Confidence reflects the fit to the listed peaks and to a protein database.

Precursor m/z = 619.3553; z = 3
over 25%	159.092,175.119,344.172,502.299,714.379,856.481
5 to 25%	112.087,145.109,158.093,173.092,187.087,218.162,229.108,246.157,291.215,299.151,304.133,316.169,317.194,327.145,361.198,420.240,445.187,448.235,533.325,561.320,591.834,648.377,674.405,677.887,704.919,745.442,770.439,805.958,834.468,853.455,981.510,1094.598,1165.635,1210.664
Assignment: [+144.1021]-TAMLLALQRPDVVER
Assignment confidence: 99%
Molecular formula: C78[13C]3H142N23[15N]O23S
Calculated mass: 1855.0471 Da
Precursor error: -1.7 ppm
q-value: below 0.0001
Protein: sn-1-specific diacylglycerol lipase ABHD11 (Abhd11, Q8K4F5)
Species: Mus musculus
Observed mass: 1855.044 Da
Residues the ladder does not order: L7-R9, P10-D11, V12-E14
Matched peaks: immonium R-NH3 (112.087); intact tag (145.109); y1-NH3 (158.093); y1 (175.119); a1 (218.162); b1 (246.157); internal AML (316.169); b2 (317.194); a3 (420.240); b3 (448.235); y4 (502.299); a4 (533.325); b4 (561.320); y10^2 (591.834); y11^2 (648.377); b5 (674.405); b11^2 (677.887); y12^2 (704.919); y6 (714.379); b6 (745.442); y13^2 (770.439); y14^2 (805.958); y7-NH3 (853.455); y8-NH3 (981.510); y9-NH3 (1094.598); y10-NH3 (1165.635)

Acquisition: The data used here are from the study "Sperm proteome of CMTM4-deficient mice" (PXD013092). Biological source: Mus musculus. Experimental condition: material: sperm; itraq mix: Cmtm4 knockout and wild type. The proteins were cleaved with trypsin. Acquired on Q Exactive.